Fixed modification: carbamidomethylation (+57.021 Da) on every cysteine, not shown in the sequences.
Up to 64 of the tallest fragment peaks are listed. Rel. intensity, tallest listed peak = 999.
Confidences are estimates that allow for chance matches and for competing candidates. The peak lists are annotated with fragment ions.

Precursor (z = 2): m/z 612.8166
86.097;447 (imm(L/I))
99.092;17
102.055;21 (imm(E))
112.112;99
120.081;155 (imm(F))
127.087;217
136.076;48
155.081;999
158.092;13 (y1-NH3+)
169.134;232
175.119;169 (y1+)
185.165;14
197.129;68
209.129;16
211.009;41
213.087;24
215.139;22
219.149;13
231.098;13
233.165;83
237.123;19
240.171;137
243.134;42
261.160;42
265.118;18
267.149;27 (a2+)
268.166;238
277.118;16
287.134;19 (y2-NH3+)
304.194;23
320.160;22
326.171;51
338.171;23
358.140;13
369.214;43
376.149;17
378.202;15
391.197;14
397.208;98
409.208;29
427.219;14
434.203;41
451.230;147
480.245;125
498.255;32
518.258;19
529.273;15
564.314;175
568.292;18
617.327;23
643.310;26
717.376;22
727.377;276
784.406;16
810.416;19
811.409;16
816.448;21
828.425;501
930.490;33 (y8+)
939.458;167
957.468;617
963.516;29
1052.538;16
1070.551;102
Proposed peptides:
* FFDADVLIER 60%
Measured neutral mass: 1223.619 Da

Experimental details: The material is from Synechocystis sp. PCC 6803 substr. GT-I. Experimental condition: strain: PCC 6803 substrain GT-I; material: cells; medium: BG-11; setting: turbidostat photobioreactor, artificial day-night light regime, 7% CO2. Proteolysis was carried out with trypsin. Fragmentation: HCD; instrument: Q Exactive HF.